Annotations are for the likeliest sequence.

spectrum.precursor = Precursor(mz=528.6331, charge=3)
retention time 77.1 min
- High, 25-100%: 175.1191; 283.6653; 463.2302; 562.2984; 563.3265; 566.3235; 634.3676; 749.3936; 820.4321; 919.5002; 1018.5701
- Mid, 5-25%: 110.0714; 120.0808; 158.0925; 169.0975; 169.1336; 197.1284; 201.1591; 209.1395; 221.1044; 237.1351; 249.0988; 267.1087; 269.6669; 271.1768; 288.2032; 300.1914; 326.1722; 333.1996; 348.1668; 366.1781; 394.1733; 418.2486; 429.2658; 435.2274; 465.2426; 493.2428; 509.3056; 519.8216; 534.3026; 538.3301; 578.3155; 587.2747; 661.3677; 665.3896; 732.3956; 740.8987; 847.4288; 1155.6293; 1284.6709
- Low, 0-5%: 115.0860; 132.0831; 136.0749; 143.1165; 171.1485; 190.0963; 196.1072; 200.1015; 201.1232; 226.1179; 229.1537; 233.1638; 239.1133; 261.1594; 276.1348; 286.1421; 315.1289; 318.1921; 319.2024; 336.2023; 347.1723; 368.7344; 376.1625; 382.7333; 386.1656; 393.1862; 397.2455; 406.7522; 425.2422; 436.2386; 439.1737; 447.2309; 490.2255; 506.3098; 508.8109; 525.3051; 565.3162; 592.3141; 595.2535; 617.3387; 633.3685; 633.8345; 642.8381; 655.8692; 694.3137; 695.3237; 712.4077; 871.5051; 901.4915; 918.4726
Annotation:
mz,ion
175.1191,y1
288.2032,y2
506.3098,y4
563.3265,y5
634.3676,y6
749.3936,y7
820.4321,y8
919.5002,y9
1018.5701,y10
1155.6293,y11
578.3155,y11(2+)
1284.6709,y12
642.8381,y12(2+)
740.8987,y14(2+)
429.2658,b4
566.3235,b5
283.6653,b5(2+)
665.3896,b6
333.1996,b6(2+)
382.7333,b7(2+)
418.2486,b8(2+)
158.0925,y1-NH3
271.1768,y2-NH3
617.3387,y6-NH3
901.4915,y9-H2O
633.8345,y12-H2O(2+)
538.3301,a5
169.1336,internal PV-CO
197.1284,internal PV
200.1015,internal AGA
209.1395,internal HV-CO
233.1638,internal FL-CO
237.1351,internal HV
239.1133,internal EH-CO
249.0988,internal EH-H2O
261.1594,internal FL
267.1087,internal EH
276.1348,internal GAF
286.1421,internal VAD
315.1289,internal ADAG
326.1722,internal PVE
336.2023,internal HVV
347.1723,internal AGAF
348.1668,internal VEH-H2O
366.1781,internal VEH
463.2302,internal PVEH
465.2426,internal VEHV
562.2984,internal PVEHV
661.3677,internal PVEHVV
110.0714,immonium H
120.0808,immonium F
Match: [+32.0564]-APVEHVVADAGAFLR
Estimated confidence: highly likely, 90%
Also possible: none
Modifications: a deuterated dimethyl label on the N-terminus | Formula: C72H110[2H]4N20O20 | Protein match: RNA-binding protein NOB1 (Nob1, Q8BW10) | Residues: 2-16 | Organism: Mus musculus | Neutral mass: 1582.877 Da | Stretches of unproven order: P2-V3, A12-F13

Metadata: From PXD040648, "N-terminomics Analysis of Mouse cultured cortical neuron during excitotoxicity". Species sampled: Mus musculus. Sample details: strain: C57BL/6; material: primary cortical neurons (embryonic, 7 days in vitro); medium: neurobasal medium with B27; extract: N-terminal peptide enrichment (TAILS); fraction: fraction 1. Protein digestion was performed with trypsin. Fragment spectra were generated by HCD and measured on LTQ Orbitrap.